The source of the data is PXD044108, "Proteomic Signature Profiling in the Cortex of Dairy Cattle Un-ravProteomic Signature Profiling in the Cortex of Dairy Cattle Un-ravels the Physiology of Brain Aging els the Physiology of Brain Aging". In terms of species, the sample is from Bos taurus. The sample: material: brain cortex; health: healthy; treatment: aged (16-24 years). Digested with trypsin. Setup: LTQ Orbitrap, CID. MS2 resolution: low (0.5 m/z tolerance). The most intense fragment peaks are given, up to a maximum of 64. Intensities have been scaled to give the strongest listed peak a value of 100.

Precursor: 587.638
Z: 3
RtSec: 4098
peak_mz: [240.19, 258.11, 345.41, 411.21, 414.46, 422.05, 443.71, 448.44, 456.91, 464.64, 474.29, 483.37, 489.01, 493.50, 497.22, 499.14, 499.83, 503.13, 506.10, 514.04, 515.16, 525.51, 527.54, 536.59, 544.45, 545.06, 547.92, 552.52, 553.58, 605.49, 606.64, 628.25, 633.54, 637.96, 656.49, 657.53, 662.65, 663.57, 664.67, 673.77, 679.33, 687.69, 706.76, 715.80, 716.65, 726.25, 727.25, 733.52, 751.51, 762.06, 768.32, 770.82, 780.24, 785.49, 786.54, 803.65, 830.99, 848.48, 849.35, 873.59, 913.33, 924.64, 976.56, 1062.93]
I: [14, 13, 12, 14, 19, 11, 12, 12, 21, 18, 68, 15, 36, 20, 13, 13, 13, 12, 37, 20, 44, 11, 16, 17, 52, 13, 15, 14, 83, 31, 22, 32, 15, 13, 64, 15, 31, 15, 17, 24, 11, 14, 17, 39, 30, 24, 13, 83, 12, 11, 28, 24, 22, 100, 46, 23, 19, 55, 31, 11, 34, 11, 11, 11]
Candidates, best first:
* RLGSLEEKDQMEAVR, probability 0.99
Chemical formula: C72H125N23O26S
Calculated mass: 1759.8887 Da
Matched intensity: 45%
Source protein: A-type potassium channel modulatory protein DPP6 (DPP6, P42659)
Observed mass: 1759.892 Da
Order taken from the database: R1-S4, A13-R15
Annotation:
ion	m/z
y3	345.41
b4	414.46
b8-H2O++	448.44
y4	474.29
y8++	489.01
b9++	515.16
b5	527.54
y9++	553.58
y5	605.49
b6	656.49
b6 13C	657.53
y6	733.52
b7	785.49
b7 13C	786.54
y7	848.48
y7 13C	849.35
y8	976.56